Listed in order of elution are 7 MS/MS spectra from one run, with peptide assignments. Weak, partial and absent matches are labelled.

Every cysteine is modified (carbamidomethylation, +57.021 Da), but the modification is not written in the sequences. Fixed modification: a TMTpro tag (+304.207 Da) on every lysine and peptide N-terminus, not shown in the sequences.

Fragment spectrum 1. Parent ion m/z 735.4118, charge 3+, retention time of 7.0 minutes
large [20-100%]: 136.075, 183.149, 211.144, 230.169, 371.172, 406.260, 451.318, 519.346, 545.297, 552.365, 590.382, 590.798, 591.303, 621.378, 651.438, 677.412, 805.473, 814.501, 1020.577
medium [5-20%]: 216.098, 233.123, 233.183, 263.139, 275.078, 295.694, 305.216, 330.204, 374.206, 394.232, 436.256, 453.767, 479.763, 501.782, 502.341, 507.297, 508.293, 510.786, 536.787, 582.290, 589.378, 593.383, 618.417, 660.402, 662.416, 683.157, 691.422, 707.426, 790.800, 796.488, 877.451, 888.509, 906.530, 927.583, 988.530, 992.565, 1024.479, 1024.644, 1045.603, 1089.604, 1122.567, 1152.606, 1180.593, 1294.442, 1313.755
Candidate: TIASQTNCPLYVTK
Chance of being right: 99%
Intensity explained: 61%; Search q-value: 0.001; Protein's organism: Homo sapiens; Observed mass: 2203.214 Da
Peak labels:
451.318	y1
552.365	y2
651.438	y3
814.501	y4
927.583	y5
1024.644	y6
406.260	b1
519.346	b2
590.382	b3
677.412	b4
805.473	b5
906.530	b6
1020.577	b7
1180.593	b8
796.488	y4-H2O
888.509	b6-H2O
992.565	a7
1152.606	a8
183.149	internal-PL-CO
211.144	internal-PL
216.098	internal-SQ
263.139	internal-YV
371.172	internal-CPL
374.206	internal-PLY
136.075	imm(Y)
305.216	tag ion

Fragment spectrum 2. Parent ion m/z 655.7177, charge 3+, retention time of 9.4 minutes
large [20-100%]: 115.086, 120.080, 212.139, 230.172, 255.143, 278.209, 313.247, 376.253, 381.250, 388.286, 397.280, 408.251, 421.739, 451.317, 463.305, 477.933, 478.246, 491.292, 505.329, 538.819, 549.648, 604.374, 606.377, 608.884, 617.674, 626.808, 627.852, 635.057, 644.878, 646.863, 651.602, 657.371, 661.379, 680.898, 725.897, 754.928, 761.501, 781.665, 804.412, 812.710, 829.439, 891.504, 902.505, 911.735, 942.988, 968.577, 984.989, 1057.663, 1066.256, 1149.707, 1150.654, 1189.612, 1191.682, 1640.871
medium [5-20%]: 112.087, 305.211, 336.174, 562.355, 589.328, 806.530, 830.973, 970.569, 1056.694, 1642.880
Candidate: WIGLDLSN[Deamidated]GKPR
Chance of being right: 55%
Alternatives: another sequence or form (45%)
Observed mass: 1964.131 Da
Peak labels:
761.501	y4
381.250	y4^2
538.819	y7^2
491.292	b1
604.374	b2
255.143	y2-NH3
112.087	imm(R-NH3)
305.211	tag ion

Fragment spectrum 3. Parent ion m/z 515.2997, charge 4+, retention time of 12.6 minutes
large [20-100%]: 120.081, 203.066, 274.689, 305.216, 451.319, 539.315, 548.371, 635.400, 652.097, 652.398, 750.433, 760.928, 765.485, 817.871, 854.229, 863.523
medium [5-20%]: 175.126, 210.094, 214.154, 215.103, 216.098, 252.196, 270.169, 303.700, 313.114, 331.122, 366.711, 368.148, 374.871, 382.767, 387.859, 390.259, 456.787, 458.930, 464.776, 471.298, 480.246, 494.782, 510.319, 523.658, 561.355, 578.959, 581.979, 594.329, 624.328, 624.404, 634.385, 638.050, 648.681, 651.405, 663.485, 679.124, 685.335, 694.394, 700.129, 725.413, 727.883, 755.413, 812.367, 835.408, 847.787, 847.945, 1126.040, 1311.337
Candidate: FSLLVDSQLDSPK isolated at M+1
Chance of being right: 99%
Intensity explained: 53%; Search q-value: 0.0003; Protein's organism: Homo sapiens; Observed mass: 2057.170 Da (M+1 peak)
Peak labels:
451.319	y1
548.371	y2
274.689	y2^2
635.400	y3
750.433	y4
863.523	y5
539.315	b2
652.398	b3
765.485	b4
366.711	y4-H2O^2
694.394	y10-H2O^2
634.385	b3-H2O
624.404	a3
203.066	internal-DS
215.103	internal-VD
216.098	internal-SQ
313.114	internal-DSQ-H2O
331.122	internal-DSQ
120.081	imm(F)
305.216	tag ion

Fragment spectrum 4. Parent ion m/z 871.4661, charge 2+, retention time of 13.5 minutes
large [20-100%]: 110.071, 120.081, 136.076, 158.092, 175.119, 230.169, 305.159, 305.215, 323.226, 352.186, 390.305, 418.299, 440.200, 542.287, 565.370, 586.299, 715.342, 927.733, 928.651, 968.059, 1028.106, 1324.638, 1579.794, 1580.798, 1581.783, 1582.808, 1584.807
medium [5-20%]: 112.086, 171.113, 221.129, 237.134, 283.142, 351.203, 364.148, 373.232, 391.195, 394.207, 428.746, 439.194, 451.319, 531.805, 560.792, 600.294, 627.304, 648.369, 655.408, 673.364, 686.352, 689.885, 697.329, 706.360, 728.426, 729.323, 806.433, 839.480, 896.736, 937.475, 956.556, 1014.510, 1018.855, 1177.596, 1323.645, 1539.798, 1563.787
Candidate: LFYQVAEYTFR isolated at M+1
Chance of being right: 99%
Intensity explained: 34%; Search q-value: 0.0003; Protein's organism: Homo sapiens; Observed mass: 1740.918 Da (M+1 peak)
Peak labels:
175.119	y1
586.299	y4
715.342	y5
1323.645	y10
418.299	b1
565.370	b2
728.426	b3
158.092	y1-NH3
305.159	y2-NH3
697.329	y5-H2O
390.305	a1
364.148	internal-AEY
112.086	imm(R-NH3)
120.081	imm(F)
136.076	imm(Y)
305.215	tag ion
1324.638	y10+i

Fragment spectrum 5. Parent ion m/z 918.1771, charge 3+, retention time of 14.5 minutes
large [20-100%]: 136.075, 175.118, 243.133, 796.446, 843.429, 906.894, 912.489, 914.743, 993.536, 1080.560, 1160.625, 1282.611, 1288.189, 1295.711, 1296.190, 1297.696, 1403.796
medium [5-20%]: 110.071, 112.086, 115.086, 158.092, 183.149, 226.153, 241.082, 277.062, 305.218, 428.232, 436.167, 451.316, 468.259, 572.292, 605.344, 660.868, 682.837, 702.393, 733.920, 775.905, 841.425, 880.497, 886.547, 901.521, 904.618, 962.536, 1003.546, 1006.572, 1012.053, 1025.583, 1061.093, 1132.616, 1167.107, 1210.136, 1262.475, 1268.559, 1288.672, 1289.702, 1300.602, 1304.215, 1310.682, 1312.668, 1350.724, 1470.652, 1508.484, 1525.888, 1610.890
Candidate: QFCPILERPLISYTLQALER isolated at M+1
Chance of being right: 80%
Alternatives: another sequence or form (20%)
Observed mass: 2751.509 Da (M+1 peak)
Peak labels:
175.118	y1
993.536	y8
1080.560	y9
1403.796	y12
702.393	y12^2
901.521	y15^2
1006.572	y17^2
1012.053	b14^2
1132.616	b16^2
158.092	y1-NH3
1289.702	y11-NH3
1003.546	b14-NH3^2
112.086	imm(R-NH3)
136.075	imm(Y)

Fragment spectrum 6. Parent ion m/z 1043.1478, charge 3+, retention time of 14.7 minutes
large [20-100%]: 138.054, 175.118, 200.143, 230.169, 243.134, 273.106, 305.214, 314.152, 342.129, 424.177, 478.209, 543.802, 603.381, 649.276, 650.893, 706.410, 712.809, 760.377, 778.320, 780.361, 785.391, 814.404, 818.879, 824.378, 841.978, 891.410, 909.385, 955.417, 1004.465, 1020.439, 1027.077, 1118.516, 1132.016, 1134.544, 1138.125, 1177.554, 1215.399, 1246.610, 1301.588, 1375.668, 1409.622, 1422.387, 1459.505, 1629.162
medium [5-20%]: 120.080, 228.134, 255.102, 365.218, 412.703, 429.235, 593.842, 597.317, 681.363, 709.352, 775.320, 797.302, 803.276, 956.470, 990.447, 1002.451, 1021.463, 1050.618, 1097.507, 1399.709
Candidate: GM[Oxidation]EADMPDEINIDELLELESEEER isolated at M+1
Chance of being right: 90%
Intensity explained: 40%; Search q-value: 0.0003; Protein's organism: Homo sapiens; Observed mass: 3126.422 Da (M+1 peak)
Peak labels:
175.118	y1
649.276	y5
778.320	y6
891.410	y7
1020.439	y8
1246.610	y10
1375.668	y11
709.352	b4
824.378	b5
955.417	b6
1409.622	b10
1002.451	y8-H2O
760.377	b5-CH4SO
342.129	internal-PDE
305.214	tag ion

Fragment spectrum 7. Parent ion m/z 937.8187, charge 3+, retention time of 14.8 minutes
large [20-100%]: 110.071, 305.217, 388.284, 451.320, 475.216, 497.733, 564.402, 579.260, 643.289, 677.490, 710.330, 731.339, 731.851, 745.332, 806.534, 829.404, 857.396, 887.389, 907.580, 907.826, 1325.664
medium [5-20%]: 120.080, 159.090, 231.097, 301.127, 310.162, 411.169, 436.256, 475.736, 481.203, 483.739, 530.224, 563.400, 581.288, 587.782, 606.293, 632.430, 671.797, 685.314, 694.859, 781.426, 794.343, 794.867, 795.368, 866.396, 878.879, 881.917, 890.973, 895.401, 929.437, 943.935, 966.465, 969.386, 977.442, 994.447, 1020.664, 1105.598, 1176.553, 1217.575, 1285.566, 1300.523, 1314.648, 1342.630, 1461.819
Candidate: MCNFHYQGFVDSITELLK isolated at M+1
Chance of being right: 99%
Intensity explained: 64%; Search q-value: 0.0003; Protein's organism: Homo sapiens; Observed mass: 2810.434 Da (M+1 peak)
Peak labels:
451.320	y1
564.402	y2
677.490	y3
806.534	y4
907.580	y5
1020.664	y6
436.256	b1
710.330	b3
857.396	b4
994.447	b5
497.733	b5^2
579.260	b6^2
1285.566	b7
643.289	b7^2
671.797	b8^2
745.332	b9^2
794.867	b10^2
977.442	b5-NH3
887.389	b12-NH3^2
943.935	b13-NH3^2
829.404	a4
966.465	a5
231.097	internal-TE
301.127	internal-HY
110.071	imm(H)
120.080	imm(F)
305.217	tag ion
795.368	b10^2+i

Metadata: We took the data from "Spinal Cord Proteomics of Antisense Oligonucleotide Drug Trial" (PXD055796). Derived from Homo sapiens. Sample details: run type: fraction series; material: spinal cord tissue; extract: high-pH reversed-phase peptide fraction; fraction: 23. enzyme=trypsin. MS instrument: Orbitrap Astral | fragmentation: HCD.